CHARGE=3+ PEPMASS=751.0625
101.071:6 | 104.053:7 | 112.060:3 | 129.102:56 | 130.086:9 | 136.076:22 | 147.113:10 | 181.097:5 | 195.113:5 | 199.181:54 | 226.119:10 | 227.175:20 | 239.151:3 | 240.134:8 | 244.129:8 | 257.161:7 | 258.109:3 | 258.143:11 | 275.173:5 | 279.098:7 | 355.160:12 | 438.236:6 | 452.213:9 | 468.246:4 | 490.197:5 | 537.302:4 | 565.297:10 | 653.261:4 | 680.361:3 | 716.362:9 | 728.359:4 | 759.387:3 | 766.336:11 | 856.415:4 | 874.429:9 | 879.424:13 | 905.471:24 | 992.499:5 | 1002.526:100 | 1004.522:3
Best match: LLMDKDYIKEPPQELYQK - secure, 99%
Calculated mass: 2250.1606 Da
Mass error: +2.2 ppm
Intensity explained: 88%
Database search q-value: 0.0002
Neutral mass: 2250.166 Da
Residues whose order the peaks leave open: M3-D6, K9-E10, P12-Q13, E14-L15
Peaks accounted for:
101.071:6 imm(Q) | 104.053:7 imm(M) | 112.060:3 unknown | 129.102:56 y1-H2O | 130.086:9 y1-NH3 | 136.076:22 imm(Y) | 147.113:10 y1 | 181.097:5 unknown | 195.113:5 int(PP) | 199.181:54 a2 | 226.119:10 int(PQ) | 227.175:20 b2 | 239.151:3 unknown | 240.134:8 unknown | 244.129:8 int(DK) | 257.161:7 y2-H2O | 258.109:3 int(QE) | 258.143:11 y2-NH3 | 275.173:5 y2 | 279.098:7 int(DY) | 355.160:12 int(PQE) | 438.236:6 y3 | 452.213:9 int(EPPQ) | 468.246:4 int(PQEL) | 490.197:5 int(MDKD) | 537.302:4 unknown | 565.297:10 int(PPQEL) | 653.261:4 unknown | 680.361:3 y5 | 716.362:9 b6 | 728.359:4 int(PPQELY) | 759.387:3 unknown | 766.336:11 unknown | 856.415:4 unknown | 874.429:9 unknown | 879.424:13 b7 | 905.471:24 y7 | 992.499:5 b8 | 1002.526:100 y8 | 1004.522:3 unknown

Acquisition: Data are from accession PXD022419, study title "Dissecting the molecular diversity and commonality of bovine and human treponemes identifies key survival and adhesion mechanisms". Proteins were subjected to digestion with trypsin. Acquisition was done on Q Exactive.